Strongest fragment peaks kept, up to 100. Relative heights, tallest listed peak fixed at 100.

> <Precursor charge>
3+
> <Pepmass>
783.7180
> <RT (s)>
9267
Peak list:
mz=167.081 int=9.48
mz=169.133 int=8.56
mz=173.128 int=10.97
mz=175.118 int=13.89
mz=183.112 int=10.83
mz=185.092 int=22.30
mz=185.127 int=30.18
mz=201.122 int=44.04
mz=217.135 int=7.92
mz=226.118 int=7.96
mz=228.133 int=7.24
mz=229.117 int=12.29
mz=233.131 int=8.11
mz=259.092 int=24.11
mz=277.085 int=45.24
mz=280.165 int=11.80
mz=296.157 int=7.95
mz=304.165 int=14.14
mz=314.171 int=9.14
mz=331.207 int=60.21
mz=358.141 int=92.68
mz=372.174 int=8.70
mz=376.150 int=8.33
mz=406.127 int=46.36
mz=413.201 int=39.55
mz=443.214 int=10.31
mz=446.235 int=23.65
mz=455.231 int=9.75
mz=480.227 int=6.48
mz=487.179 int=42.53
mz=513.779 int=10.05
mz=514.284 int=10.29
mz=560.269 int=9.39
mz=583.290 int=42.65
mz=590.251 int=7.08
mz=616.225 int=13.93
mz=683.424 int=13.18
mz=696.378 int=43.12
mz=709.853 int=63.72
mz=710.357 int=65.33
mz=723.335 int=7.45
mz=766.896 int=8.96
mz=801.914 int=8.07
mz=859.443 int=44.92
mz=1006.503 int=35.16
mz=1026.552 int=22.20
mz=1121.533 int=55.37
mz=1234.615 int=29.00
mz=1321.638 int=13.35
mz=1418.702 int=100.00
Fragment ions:
175.12 → y1 +R
331.21 → y3 +GV
446.24 → y4 +D
583.29 → y5 +H
696.38 → y6 +L
859.44 → y7 +Y
1006.50 → y8 +F
1121.53 → y9 +D
1234.62 → y10 +L
1321.64 → y11 +S
1418.70 → y12 +P
709.85 → y12^2
801.91 → y14^2 +AL
229.12 → b2 +EV
376.15 → b3 +M(ox)
358.14 → b3-H2O
487.18 → b4-H2O
616.23 → b5-H2O
201.12 → a2
167.08 → internal-PS-H2O
185.09 → internal-PS
185.13 → internal-IA
259.09 → internal-EE
277.09 → internal-M(ox)E
296.16 → internal-EIA-H2O
314.17 → internal-EIA
372.17 → internal-EEI
406.13 → internal-M(ox)EE
413.20 → internal-PSLD
443.21 → internal-EEIA
560.27 → internal-PSLDF
723.34 → internal-PSLDFY
710.36 → y12^2+i
Assignment: EVM(ox)EEIALPSLDFYLHDGVR, very strong
Formula: C105H161N25O34S; Share of listed intensity explained: 86%; Bonds covered: 14 of 19; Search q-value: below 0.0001; From protein: Importin subunit beta-3 (PSE1, P32337); Residues: 699-718; Taxon: Saccharomyces cerevisiae; Measured neutral mass: 2348.132 Da; Residues whose order the peaks leave open: E1-V2, E4-I6, A7-L8, G18-V19

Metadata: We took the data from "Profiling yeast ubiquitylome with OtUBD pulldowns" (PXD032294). Source species: Saccharomyces cerevisiae. Experimental condition: material: whole cell lysate, affinity pulldown eluate; medium: YPD; time: mid-exponential phase. For digestion, trypsin was used. Run on Q Exactive.